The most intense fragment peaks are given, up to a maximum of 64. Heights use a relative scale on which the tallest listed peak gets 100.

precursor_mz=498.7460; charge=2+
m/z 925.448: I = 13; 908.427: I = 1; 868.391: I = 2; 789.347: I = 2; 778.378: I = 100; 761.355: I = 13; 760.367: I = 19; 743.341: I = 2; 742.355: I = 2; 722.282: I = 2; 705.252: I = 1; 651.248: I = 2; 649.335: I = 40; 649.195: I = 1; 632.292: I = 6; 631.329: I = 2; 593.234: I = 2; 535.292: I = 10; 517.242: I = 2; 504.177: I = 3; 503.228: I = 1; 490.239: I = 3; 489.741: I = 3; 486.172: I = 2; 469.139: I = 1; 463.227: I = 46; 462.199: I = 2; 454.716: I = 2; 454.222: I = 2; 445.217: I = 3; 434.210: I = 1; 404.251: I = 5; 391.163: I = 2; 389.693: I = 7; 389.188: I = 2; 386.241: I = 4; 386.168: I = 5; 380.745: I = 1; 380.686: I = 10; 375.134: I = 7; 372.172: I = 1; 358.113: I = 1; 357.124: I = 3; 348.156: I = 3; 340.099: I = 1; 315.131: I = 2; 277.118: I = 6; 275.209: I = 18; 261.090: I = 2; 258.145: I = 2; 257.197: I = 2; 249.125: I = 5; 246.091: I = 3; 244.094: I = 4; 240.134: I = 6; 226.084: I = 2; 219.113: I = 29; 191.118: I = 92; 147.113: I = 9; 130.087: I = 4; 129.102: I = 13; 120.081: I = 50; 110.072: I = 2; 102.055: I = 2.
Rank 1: AFENMEKK
Assignment confidence: 99%
Mods: none | Molecular formula: C43H69N11O14S | Theoretical neutral mass: 995.4746 Da | Error: +2.8 ppm | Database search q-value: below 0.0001 | Protein match: Imidazoleglycerol-phosphate dehydratase (hisB, P60888) | Position in protein: 77-84 | Stretches of unproven order: none
Ions assigned:
- immonium E, 102.055
- immonium F, 120.081
- y_1-H2O+, 129.102
- y_1-NH3+, 130.087
- y_1+, 147.113
- a_2+, 191.118
- b_2+, 219.113
- int(EN-H2O), 226.084
- int(EK-H2O), 240.134
- int(EN), 244.094
- int(NM), 246.091
- int(FE-CO), 249.125
- y_2-H2O+, 257.197
- int(EK), 258.145
- int(ME), 261.090
- y_2+, 275.209
- int(FE), 277.118
- b_3+, 348.156
- int(ENM-H2O), 357.124
- int(ENM), 375.134
- y_6-H2O++, 380.686
- y_3-H2O+, 386.241
- int(MEK), 389.188
- y_6++, 389.693
- int(FEN), 391.163
- y_3+, 404.251
- y_7-H2O++, 454.222
- y_7-NH3++, 454.716
- b_4+, 462.199
- y_7++, 463.227
- parent-H2O++, 489.741
- parent-H2O++ isotope, 490.239
- int(NMEK), 503.228
- int(ENME), 504.177
- y_4+, 535.292
- b_5+, 593.234
- y_5-H2O+, 631.329
- y_5+, 649.335
- b_6-NH3+, 705.252
- b_6+, 722.282
- y_6-H2O+, 760.367
- y_6-NH3+, 761.355
- y_6+, 778.378
- y_7-NH3+, 908.427
- y_7+, 925.448

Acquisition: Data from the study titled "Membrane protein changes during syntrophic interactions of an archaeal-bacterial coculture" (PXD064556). Species in the dataset: Nitratidesulfovibrio vulgaris str. Hildenborough and Methanococcus maripaludis S2. Protease for the digest: trypsin. Spectra were recorded on Orbitrap Exploris 480 using HCD fragmentation.